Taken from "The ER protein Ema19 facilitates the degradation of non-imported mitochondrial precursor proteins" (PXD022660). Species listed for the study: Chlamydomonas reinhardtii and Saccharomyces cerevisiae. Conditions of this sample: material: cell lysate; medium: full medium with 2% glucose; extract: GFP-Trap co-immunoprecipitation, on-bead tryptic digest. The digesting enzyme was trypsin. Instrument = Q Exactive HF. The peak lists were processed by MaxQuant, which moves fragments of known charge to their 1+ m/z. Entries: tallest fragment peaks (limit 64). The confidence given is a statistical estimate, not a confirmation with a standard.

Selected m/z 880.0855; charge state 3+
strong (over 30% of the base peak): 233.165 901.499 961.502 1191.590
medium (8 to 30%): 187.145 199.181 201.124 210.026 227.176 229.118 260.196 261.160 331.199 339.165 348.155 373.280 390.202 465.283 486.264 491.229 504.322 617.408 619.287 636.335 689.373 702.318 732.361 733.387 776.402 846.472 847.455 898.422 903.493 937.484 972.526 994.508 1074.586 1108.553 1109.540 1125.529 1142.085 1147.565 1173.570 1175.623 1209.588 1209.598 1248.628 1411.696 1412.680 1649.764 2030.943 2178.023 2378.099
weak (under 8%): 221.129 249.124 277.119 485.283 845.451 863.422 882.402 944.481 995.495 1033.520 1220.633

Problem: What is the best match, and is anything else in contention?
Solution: LFEAFGDFDGKYTNSTLIQC(+57.02)PSK
Confidence in the match: 99%
Could also be: nothing close

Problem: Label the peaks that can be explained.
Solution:
mz,ion
331.199,y3 +PSK
491.229,y4 +C(+57.02)
619.287,y5 +Q
732.361,y6 +I
845.451,y7 +L
1033.520,y9 +ST
1147.565,y10 +N
1248.628,y11 +T
1411.696,y12 +Y
2030.943,y18
2178.023,y19 +F
2378.099,y21 +EA
261.160,b2 +LF
390.202,b3 +E
233.165,a2
348.155,FEA internal

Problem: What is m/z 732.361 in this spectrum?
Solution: m/z 732.361 is assigned as y6, that is, the last 6 residues (IQCPSK), charge 1+.